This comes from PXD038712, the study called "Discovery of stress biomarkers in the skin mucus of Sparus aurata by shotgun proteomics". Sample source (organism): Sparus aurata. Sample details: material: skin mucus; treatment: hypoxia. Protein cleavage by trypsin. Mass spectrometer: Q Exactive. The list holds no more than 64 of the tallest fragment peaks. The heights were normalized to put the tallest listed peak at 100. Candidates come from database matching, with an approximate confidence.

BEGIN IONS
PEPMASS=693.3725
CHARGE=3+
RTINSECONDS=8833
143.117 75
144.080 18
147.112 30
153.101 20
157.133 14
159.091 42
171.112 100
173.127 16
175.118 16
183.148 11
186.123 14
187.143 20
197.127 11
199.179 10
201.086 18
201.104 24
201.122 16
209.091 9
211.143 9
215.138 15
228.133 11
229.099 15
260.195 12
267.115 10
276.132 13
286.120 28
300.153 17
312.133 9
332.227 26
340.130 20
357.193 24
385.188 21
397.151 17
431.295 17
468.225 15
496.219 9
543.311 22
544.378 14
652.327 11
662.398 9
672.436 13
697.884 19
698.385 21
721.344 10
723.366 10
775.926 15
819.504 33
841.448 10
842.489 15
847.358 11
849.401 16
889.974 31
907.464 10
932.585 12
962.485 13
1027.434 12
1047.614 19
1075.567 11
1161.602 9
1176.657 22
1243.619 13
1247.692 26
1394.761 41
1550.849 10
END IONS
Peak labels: 143.117 a2, 147.112 y1, 153.101 b2-H2O, 171.112 b2, 186.123 int. GK, 201.086 int. AE, 201.104 int. PM-CO, 229.099 int. PM, 276.132 int. FQ, 286.120 int. PMG, 300.153 b3, 332.227 y3, 385.188 int. PMGV, 431.295 y4, 544.378 y5, 672.436 y6, 697.884 y12^2, 698.385 y12^2+i, 775.926 y14^2, 819.504 y7, 841.448 y15^2, 889.974 y16^2, 932.585 y8, 1047.614 y9, 1176.657 y10, 1247.692 y11, 1394.761 y12, 1550.849 y14
Candidates:
1. VAEPMGVFAEDIFQLVGKK (99%)
Formula: C96H152N22O27S | Precursor error: +1.9 ppm | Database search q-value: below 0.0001 | From protein: N-acetylneuraminate-9-phosphate synthase (NANS, A0A671UX62) | Residues: 316-334 | Taxon: Sparus aurata | Neutral mass: 2077.096 Da